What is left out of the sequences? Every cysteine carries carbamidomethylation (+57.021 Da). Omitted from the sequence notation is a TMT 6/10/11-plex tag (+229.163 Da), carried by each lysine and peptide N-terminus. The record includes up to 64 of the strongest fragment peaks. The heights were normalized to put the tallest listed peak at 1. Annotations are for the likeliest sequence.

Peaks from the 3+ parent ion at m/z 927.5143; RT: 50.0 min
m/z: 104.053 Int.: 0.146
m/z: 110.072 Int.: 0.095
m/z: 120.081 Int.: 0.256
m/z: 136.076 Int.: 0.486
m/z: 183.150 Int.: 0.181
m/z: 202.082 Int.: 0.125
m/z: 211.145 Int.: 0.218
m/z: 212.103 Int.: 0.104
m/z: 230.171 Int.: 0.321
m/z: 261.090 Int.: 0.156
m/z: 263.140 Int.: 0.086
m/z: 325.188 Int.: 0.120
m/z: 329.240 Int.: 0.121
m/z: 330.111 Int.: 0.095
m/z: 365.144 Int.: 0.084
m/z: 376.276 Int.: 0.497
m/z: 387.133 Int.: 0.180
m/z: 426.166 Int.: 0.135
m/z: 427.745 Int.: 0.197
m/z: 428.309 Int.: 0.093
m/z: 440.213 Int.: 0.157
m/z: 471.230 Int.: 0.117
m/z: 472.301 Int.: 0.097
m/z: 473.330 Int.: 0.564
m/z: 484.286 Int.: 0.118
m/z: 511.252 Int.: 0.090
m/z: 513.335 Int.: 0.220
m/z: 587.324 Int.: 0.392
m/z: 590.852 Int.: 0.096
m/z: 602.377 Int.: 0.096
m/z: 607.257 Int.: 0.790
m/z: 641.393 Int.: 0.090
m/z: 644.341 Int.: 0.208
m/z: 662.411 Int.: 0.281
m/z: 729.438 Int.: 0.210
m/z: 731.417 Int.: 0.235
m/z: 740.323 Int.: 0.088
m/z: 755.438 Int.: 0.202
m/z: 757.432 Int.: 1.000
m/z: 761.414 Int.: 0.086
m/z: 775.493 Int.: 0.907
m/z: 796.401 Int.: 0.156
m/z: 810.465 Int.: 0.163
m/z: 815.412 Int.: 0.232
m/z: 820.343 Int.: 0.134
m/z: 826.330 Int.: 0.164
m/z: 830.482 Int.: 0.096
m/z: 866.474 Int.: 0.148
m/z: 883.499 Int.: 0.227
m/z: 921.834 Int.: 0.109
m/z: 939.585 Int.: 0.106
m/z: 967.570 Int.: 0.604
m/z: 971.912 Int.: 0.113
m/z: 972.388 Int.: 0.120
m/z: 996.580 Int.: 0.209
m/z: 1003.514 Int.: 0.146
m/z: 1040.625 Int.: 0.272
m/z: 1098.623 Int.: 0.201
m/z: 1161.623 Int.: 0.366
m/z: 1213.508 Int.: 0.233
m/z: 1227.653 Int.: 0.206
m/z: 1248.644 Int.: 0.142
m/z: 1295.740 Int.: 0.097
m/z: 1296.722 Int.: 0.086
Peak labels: y1 (376.28) | y2 (513.34) | y3 (641.39) | y4 (755.44) | y5 (883.50) | y6 (996.58) | y8 2+ (590.85) | y9 (1295.74) | y12 2+ (810.47) | y15 2+ (1003.51) | b1 (329.24) | b2 (428.31) | b4 (662.41) | b5 (775.49) | b8 (1161.62) | y5-NH3 (866.47) | parent-NH3 3+ (921.83) | int. PNL (325.19) | int. PCE (387.13) | int. PNLD (440.21) | int. PNLDA (511.25) | Imm-H (110.07) | Imm-F (120.08) | whole tag (230.17)
Interpretation: VVFSIPCEPNLDALIQNQHK (confidence 99%)
Modifications: only the fixed ones | Elemental formula: C119[13C]8H204N30[15N]2O35S | Calculated mass: 2779.5097 Da | Backbone bonds with an ion: 13 of 19 | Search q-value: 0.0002 | Species: Rattus norvegicus

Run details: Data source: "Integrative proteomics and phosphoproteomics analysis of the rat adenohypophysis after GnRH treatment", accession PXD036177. The analysed material came from Rattus norvegicus. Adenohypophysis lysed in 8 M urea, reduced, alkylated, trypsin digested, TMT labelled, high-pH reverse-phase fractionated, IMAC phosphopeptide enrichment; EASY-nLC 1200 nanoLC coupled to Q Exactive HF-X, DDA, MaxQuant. Conditions of this sample: material: adenohypophysis; multiplexed conditions: negative control and GnRH (gonadorelin) treated. enzyme=trypsin. MS2 fragmentation method: HCD.